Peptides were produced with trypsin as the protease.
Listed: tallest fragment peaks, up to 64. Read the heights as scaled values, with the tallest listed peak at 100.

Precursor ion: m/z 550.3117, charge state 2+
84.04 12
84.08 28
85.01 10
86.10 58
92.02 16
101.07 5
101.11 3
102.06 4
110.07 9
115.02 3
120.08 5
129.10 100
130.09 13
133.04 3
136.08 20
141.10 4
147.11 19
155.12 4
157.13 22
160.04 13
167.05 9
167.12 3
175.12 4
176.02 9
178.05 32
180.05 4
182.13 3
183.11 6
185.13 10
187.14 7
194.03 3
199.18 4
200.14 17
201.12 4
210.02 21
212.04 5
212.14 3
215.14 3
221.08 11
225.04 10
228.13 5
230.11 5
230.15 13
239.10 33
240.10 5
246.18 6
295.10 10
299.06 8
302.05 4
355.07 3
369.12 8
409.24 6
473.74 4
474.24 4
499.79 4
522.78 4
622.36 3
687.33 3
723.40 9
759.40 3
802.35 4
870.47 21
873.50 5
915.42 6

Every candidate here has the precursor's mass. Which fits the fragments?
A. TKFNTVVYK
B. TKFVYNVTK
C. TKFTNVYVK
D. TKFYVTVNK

C, namely TKFTNVYVK.

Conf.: 99%
Annotation: {"y(1)": 147.11, "y(2)": 246.18, "y(3)": 409.24, "y(5)": 622.36, "y(6)": 723.40, "y(7)": 870.47, "y(8)^2": 499.79, "b(2)": 230.15, "y(1)-H2O": 129.10, "y(1)-NH3": 130.09, "b(2)-H2O": 212.14, "imm. K-NH3": 84.08, "imm. K": 101.11, "imm. F": 120.08, "imm. Y": 136.08}